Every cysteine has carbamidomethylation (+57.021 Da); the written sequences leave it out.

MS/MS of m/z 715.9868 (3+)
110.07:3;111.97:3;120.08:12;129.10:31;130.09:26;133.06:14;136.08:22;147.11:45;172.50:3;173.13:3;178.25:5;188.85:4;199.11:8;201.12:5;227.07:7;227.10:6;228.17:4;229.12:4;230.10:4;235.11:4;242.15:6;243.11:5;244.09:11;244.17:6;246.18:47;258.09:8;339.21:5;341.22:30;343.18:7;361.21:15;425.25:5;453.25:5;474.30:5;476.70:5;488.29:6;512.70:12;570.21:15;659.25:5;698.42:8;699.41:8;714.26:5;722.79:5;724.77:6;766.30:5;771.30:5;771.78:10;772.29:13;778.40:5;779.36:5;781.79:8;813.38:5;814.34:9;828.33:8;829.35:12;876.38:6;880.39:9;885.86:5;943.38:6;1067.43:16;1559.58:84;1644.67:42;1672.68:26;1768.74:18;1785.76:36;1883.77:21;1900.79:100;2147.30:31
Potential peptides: {"DQMQQQLNDYEQLLDVK with a calcium ion in place of two protons (+37.947 Da); the site is not settled": 0.35}
Precursor neutral mass: 2144.939 Da
Peak assignments: y1-H2O 129.10; y1-NH3 130.09; immonium Y 136.08; y1 147.11; internal-LD-CO 201.12; y2-H2O 228.17; internal-LD 229.12; internal-QL 242.15; y2 246.18; y3 361.21; y4 474.30; y6-NH3 698.42; b12 1559.58; a13 1644.67; b13 1672.68; b14-NH3 1768.74; b14 1785.76; b15-NH3 1883.77; b15 1900.79

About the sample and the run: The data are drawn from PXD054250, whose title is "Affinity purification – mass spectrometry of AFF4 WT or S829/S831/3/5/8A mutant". Sample: Homo sapiens. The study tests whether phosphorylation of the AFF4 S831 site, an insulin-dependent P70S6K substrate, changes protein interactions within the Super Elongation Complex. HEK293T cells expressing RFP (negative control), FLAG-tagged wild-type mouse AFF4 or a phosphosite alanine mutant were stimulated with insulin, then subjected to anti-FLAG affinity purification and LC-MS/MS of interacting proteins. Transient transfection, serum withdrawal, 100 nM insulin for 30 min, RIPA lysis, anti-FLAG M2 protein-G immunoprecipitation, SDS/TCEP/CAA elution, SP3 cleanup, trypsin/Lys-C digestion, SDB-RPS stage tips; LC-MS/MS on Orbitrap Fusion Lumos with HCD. Sample details: strain: HEK293T; material: cells; treatment: insulin; dose: 100 nM; time: 30 min; extract: anti-FLAG immunoprecipitation. Digestion of the proteins employed trypsin. Analysis was carried out on Orbitrap Fusion Lumos. Multiply charged fragments may be listed at their singly charged m/z, since the data were charge-deconvoluted.